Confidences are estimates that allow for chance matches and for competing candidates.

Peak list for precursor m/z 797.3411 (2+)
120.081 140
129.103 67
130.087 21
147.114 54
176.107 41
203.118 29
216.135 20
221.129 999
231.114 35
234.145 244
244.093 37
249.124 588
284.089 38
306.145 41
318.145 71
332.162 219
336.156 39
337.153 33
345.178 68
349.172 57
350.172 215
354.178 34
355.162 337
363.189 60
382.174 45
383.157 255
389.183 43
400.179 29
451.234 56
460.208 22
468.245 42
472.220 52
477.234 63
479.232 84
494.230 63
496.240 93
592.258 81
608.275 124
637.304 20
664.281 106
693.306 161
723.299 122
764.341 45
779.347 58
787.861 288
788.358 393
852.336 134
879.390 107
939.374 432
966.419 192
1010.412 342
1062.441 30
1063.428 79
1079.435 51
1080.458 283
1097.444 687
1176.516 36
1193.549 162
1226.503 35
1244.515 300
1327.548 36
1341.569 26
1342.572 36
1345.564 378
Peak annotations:
147.114,y1
234.145,y2
363.189,y3
494.230,y4
608.275,y5
723.299,y6
852.336,y7
939.374,y8
1010.412,y9
1097.444,y10
1244.515,y11
1345.564,y12
249.124,b2
350.172,b3
129.103,y1-18
130.087,y1-17
216.135,y2-18
345.178,y3-18
1079.435,y10-18
1226.503,y11-18
1327.548,y12-18
664.281,y12-18^2
231.114,b2-18
332.162,b3-18
479.232,b4-18
637.304,b6-18
221.129,a2
306.145,internal FSA
318.145,internal TFS-18
336.156,internal TFS
120.081,imm F
Likeliest peptide: TFTFSASEDNMESK
Est. probability: 0.99
Molecular formula: C67H100N16O27S
Calculated mass: 1592.6665 Da
Error: +0.7 ppm
Bonds covered: 12 of 13
Protein match: S-methylmethionine--homocysteine S-methyltransferase BHMT2 (BHMT2, Q9H2M3)
Protein's organism: Homo sapiens
Order taken from the database: T1-F2

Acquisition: Taxonomy: Homo sapiens. The method of fragmentation was HCD.